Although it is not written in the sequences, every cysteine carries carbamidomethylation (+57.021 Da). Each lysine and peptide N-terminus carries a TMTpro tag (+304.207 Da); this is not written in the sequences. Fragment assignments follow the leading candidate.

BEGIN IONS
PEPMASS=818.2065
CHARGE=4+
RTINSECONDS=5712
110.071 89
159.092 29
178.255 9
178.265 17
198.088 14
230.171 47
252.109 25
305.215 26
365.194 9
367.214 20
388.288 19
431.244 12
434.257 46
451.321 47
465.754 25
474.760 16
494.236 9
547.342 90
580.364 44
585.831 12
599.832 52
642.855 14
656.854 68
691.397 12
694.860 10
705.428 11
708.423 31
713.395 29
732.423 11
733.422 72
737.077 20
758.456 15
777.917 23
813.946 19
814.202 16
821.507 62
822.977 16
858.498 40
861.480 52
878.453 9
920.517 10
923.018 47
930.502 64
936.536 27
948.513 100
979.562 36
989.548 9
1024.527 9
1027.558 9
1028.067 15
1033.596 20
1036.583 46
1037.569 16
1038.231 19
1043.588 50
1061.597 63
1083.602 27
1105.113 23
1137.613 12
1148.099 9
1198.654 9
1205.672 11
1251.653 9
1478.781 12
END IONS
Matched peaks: imm H at 110.071, imm W at 159.092, int(HN) at 252.109, whole tag at 305.215, int(IHN) at 365.194, b_1 at 434.257, y_1 at 451.321, int(HNLE) at 494.236, b_2 at 547.342, y_2 at 580.364, b_7^2 at 599.832, b_8^2 at 656.854, y_12^3 at 691.397, a_3 at 705.428, y_3 at 708.423, b_9^2 at 713.395, b_3 at 733.422, y_13^3 at 737.077, y_7^2 at 758.456, b_10^2 at 777.917, precursor-17^4 at 813.946, precursor-17^4 iso1 at 814.202, y_4 at 821.507, y_8^2 at 822.977, y_9^2 at 858.498, b_4 at 861.480, a_5 at 920.517, y_10^2 at 923.018, b_5-18 at 930.502, y_5 at 936.536, b_5 at 948.513, y_11^2 at 979.562, y_12-17^2 at 1028.067, a_6 at 1033.596, y_12^2 at 1036.583, b_6-18 at 1043.588, b_6 at 1061.597, y_6 at 1083.602, y_13^2 at 1105.113, b_7 at 1198.654
Possible identities:
- ELWQSIHNLEAEKFDLQEK, secure
Modified residues: only the fixed ones
Formula: C130[13C]21H236N30[15N]6O43
Calculated mass: 3268.7914 Da
Matched intensity: 81%
Species: Mus musculus
Stretches of unproven order: none

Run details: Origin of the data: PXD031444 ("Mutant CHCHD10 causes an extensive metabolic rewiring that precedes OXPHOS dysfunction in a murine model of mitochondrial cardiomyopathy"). Material from Mus musculus was analysed. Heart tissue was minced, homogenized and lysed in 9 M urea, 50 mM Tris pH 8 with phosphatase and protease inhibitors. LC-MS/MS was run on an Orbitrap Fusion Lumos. Experimental condition: material: heart. For digestion, trypsin was used. Spectra were recorded on Orbitrap Fusion Lumos using HCD fragmentation.